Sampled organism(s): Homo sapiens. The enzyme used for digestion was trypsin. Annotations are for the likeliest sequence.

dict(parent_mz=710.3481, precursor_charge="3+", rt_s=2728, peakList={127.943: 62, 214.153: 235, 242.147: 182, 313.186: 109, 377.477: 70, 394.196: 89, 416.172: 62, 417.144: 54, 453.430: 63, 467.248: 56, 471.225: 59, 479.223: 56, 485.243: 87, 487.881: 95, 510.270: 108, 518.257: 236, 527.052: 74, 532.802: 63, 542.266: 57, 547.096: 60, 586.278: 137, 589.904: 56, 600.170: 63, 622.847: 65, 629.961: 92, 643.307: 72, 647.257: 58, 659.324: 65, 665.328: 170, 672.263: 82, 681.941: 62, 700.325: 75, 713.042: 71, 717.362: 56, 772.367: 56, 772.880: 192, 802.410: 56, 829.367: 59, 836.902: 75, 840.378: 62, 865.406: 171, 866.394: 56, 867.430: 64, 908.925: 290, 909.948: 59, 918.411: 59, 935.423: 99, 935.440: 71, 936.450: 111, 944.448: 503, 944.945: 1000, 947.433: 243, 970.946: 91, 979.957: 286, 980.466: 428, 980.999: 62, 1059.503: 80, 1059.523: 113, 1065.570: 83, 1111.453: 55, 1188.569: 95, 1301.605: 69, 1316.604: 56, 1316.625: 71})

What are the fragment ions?
a2 214.15; b2 242.15; b3 313.19; y4 518.26; b6 586.28; y18+++ 629.96; b7 643.31; y5 665.33; b8 700.33; y14++ 772.37; y15++ 836.90; y16++ 865.41; y17++ 908.93; y18-H2O++ 935.44; y18++ 944.45; y18++ isotope 944.95; y19-H2O++ 970.95; y19++ 979.96; y19++ isotope 980.47; y9 1059.52; y10 1188.57; y11 1316.63

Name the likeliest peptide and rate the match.
[Carbamidomethyl]-LAASGEGGLQELSGHFENQK
Estimated confidence: 0.85
Alternatives: something else (confidence 0.15)